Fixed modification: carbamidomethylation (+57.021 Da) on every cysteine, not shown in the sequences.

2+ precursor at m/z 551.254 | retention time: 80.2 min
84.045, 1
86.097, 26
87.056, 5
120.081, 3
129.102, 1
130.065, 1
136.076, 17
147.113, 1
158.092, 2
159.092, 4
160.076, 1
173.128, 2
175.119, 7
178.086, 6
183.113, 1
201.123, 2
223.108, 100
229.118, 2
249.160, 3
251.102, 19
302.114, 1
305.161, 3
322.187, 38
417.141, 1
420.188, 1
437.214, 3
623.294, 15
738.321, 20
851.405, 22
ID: SYLDWDFR (prob. 0.99)
PTMs: none; Elemental formula: C52H68N12O15; Monoisotopic mass: 1100.4927 Da; Intensity explained: 93%; Cleavages seen: 6 of 7; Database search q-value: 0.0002; Order not shown by the fragments: S1-Y2
Annotation: 175.119 is y1, 322.187 is y2, 437.214 is y3, 623.294 is y4, 738.321 is y5, 851.405 is y6, 251.102 is b2, 158.092 is y1-NH3, 305.161 is y2-NH3, 420.188 is y3-NH3, 223.108 is a2, 201.123 is int. LD-CO, 229.118 is int. LD, 302.114 is int. DW, 417.141 is int. DWD, 86.097 is imm(L/I), 120.081 is imm(F), 136.076 is imm(Y), 159.092 is imm(W)

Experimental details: Proteolytic enzyme: trypsin. Mass spectrometer used: Q Exactive.